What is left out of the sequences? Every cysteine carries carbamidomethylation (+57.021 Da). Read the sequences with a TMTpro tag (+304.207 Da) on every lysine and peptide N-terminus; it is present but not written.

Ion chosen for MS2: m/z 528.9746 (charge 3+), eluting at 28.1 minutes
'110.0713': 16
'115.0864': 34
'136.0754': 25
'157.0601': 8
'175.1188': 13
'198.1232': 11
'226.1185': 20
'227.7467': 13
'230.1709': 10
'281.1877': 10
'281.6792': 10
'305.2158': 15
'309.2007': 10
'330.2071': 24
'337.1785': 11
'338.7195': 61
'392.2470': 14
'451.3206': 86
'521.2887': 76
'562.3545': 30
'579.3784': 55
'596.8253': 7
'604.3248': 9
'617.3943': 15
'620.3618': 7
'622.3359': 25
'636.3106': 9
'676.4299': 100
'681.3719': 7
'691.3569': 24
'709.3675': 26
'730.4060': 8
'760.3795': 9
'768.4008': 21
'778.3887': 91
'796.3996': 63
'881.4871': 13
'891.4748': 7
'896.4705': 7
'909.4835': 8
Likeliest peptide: SETSSLPQK
How sure: firm, 99%
PTMs: only the fixed ones; Theoretical neutral mass: 1583.9016 Da; Precursor error: +0.2 ppm; Share of listed intensity explained: 79%; Backbone bonds with an ion: 8 of 8; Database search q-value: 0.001; Measured neutral mass: 1583.902 Da
What each peak is:
y1: 451.3206
y2: 579.3784
y3: 676.4299
y3 2+: 338.7195
b1: 392.2470
b2: 521.2887
b3: 622.3359
b4: 709.3675
b5: 796.3996
b6: 909.4835
y2-NH3: 562.3545
y2-NH3 2+: 281.6792
y3-NH3 2+: 330.2071
b3-H2O: 604.3248
b4-H2O: 691.3569
b5-H2O: 778.3887
b6-H2O: 891.4748
a4: 681.3719
a5: 768.4008
a6: 881.4871
int. PQ-CO: 198.1232
int. PQ: 226.1185
whole tag: 305.2158

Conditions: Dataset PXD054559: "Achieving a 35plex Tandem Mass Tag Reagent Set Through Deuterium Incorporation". The biological material was derived from Homo sapiens. Proteins were subjected to digestion with trypsin. Fragmentation was carried out by HCD.